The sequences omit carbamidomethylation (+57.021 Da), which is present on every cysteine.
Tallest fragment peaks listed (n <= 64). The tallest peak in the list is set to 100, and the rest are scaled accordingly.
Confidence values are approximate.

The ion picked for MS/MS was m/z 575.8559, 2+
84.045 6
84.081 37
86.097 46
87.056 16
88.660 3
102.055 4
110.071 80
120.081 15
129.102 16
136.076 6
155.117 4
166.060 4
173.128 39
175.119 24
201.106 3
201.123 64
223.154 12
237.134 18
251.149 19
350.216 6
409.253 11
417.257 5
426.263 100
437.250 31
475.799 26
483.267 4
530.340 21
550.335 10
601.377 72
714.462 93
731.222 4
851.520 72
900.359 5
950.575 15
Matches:
1. SLVHLALK(gg)R (99%)
Modified residues: a diglycine remnant of ubiquitin on K8
Formula: C51H91N17O13
Calculated mass: 1149.6982 Da
Precursor error: -0.8 ppm
Backbone bonds with an ion: 7 of 8
Fragment annotation:
y1: 175.119
y2: 417.257
y3: 530.340
y4: 601.377
y5: 714.462
y6: 851.520
y6²⁺: 426.263
y7²⁺: 475.799
b2: 201.123
b4: 437.250
b5: 550.335
a2: 173.128
a4: 409.253
int HL-CO: 223.154
int VH: 237.134
int HL: 251.149
int LVH: 350.216
immonium L/I: 86.097
immonium H: 110.071

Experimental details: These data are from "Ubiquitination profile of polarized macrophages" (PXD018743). This one is from Mus musculus. The study profiles protein ubiquitination in mouse macrophages polarized by different stimuli. Macrophages treated with PBS (control), LPS (pro-inflammatory) or IL-4 (alternative stimulation) were subjected to ubiquitin-remnant (K-ε-GG) peptide enrichment and label-free LC-MS/MS, one run per condition. Recorded for this sample: material: macrophages; treatment: vehicle (PBS); extract: K-ε-GG ubiquitin remnant peptide enrichment. The digesting enzyme was trypsin. Instrument: Q Exactive, HCD.